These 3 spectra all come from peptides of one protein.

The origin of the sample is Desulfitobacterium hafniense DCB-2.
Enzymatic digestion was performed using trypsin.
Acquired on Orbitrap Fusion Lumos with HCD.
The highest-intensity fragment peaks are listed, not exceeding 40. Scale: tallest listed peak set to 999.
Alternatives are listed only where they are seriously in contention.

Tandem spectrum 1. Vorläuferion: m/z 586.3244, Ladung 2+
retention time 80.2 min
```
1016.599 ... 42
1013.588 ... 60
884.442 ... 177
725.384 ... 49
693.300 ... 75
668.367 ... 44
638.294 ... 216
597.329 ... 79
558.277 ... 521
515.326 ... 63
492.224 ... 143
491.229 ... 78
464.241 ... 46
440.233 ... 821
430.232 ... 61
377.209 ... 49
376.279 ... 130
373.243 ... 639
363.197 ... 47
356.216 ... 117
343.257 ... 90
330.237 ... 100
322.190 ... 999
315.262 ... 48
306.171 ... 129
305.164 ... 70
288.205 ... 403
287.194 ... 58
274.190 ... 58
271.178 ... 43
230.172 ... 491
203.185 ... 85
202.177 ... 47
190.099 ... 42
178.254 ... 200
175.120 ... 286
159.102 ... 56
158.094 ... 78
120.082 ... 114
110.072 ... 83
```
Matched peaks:
175.120	y1
288.205	y2
597.329	b3
668.367	b4
884.442	b6
158.094	y1-NH3
271.178	y2-NH3
120.082	F immonium
230.172	whole tag
Candidate sequences:
#1 [TMT6plex]-FGYATDLR: 0.98

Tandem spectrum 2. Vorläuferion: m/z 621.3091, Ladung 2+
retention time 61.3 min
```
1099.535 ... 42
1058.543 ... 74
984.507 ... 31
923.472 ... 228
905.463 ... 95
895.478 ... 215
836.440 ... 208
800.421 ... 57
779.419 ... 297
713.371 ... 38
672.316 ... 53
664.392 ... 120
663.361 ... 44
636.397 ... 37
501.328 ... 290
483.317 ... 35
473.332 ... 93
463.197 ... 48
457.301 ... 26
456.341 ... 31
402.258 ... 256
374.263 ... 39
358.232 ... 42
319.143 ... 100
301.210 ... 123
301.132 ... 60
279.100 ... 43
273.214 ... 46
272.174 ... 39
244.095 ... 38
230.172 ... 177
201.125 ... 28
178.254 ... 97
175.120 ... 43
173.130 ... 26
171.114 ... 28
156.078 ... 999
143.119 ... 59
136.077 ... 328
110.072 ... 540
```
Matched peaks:
156.078	y1
319.143	y2
463.197	y4
301.210	b1
402.258	b2
501.328	b3
664.392	b4
779.419	b5
836.440	b6
923.472	b7
301.132	y2-H2O
483.317	b3-H2O
905.463	b7-H2O
273.214	a1
374.263	a2
473.332	a3
636.397	a4
895.478	a7
173.130	int TV-CO
201.125	int TV
279.100	int YD
110.072	H immonium
136.077	Y immonium
230.172	whole tag
Candidate sequences:
#1 [TMT6plex]-ATVYDGSYH: 0.99

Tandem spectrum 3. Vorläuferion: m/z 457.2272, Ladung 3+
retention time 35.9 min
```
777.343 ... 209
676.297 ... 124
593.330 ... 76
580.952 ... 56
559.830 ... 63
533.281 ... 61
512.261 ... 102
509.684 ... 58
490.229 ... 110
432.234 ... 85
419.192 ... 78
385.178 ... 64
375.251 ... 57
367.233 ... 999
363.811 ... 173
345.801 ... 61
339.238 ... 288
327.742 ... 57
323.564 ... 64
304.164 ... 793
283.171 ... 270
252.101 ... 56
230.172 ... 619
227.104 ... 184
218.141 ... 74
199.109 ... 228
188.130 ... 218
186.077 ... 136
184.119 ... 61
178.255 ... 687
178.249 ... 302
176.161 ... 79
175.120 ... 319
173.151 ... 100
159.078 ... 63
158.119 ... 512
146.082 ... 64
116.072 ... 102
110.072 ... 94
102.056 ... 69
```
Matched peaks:
175.120	y1
304.164	y2
419.192	y3
490.229	y4
676.297	y6
777.343	y7
367.233	b1
184.119	b1^2
593.330	b3
339.238	a1
159.078	int TG
199.109	int PE-CO
227.104	int PE
385.178	int PETG
102.056	E immonium
110.072	H immonium
230.172	whole tag
Candidate sequences:
#1 [TMT6plex]-HPETGEADER: 0.99

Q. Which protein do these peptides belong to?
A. Elongation factor G (fusA, B8G1W3).

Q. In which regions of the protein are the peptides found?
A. HPETGEADER (291-300), ATVYDGSYH (563-571), FGYATDLR (651-658).

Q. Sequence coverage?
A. 27 out of 692 residues (4%).